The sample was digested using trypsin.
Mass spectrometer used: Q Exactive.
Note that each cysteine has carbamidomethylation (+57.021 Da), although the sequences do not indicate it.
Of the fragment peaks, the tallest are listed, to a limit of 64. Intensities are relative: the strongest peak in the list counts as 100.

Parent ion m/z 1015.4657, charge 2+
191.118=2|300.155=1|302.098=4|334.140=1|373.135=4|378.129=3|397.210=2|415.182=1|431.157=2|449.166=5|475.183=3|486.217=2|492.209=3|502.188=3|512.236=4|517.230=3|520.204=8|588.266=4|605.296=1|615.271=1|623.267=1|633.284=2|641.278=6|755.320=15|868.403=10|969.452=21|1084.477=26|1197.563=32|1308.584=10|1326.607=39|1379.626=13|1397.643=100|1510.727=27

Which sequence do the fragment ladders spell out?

The precursor appears at m/z 1015.4657 with charge 2+; its neutral mass is 2028.917 Da.

Beginning at water plus a proton (19.018), read the y ions from the C-terminus:
y? 397.210: +378.192 = a gap that this step does not resolve
y? 512.236: +115.026 = D
y? 641.278: +129.042 = E
y? 755.320: +114.042 = N
y? 868.403: +113.083 = L/I
y? 969.452: +101.049 = T
y? 1084.477: +115.025 = D
y? 1197.563: +113.086 = L/I
y? 1326.607: +129.044 = E
y? 1397.643: +71.036 = A
y? 1510.727: +113.084 = L/I
Whole peptide (MH+) minus the last y ion: 519.20 = a gap that this step does not resolve

b series, N-terminal residue first, counted from a proton (1.007):
b? 334.140: +333.133 = a gap that may be F + W, or M(+15.99) + W (this step gives no order)
b? 449.166: +115.026 = D
b? 520.204: +71.038 = A
b? 633.284: +113.080 = L/I

These steps get as far as <333.133>DALAELDTLNED<378.192>, leaving the gaps open. Each L may be isoleucine.

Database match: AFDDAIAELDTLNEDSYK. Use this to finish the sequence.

333.133: AFD, 333.132 by calculation
378.192: SYK, 378.190 by calculation
Peptide mass: 2028.916 Da (calculated).

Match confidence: 99%
Marked peaks:
191.118  a2
300.155  int. DAI
302.098  int. DDA
334.140  b3
378.129  int. FDD
397.210  y3
415.182  int. DDAI
431.157  b4-H2O
449.166  b4
492.209  a5
502.188  b5-H2O
512.236  y4
520.204  b5
605.296  a6
623.267  y5-H2O
633.284  b6
641.278  y5
755.320  y6
868.403  y7
969.452  y8
1084.477  y9
1197.563  y10
1308.584  y11-H2O
1326.607  y11
1379.626  y12-H2O
1397.643  y12
1510.727  y13